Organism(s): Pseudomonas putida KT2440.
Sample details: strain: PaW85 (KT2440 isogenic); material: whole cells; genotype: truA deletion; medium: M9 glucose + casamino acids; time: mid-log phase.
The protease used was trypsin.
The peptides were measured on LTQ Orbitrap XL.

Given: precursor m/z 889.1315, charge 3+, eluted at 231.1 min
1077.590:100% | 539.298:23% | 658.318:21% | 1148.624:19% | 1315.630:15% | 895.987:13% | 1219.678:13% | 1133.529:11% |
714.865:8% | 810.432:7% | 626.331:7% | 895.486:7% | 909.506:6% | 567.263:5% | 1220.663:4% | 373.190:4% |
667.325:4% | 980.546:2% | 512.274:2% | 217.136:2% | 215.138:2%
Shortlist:
  IMQGPVSYADAVTLAAPAVANLYTTK [good, 90%]
Modified residues: none
Molecular formula: C120H193N29O37S
Intensity explained: 85%
Bonds covered: 11 of 25
Measured neutral mass: 2664.373 Da
Residues whose order the peaks leave open: I1-Q3, G4-V6, S7-Y8, A9-A11, V12-L14, A20-L22, Y23-K26
Marked peaks: y4 (512.274); y7 (810.432); y8 (909.506); y9 (980.546); y10 (1077.590); y10++ (539.298); y11 (1148.624); y12 (1219.678); y18++ (895.486); b3 (373.190); b6 (626.331); b11 (1133.529); b13-H2O (1315.630); a2 (217.136); int. TL (215.138); y18++ isotope (895.987)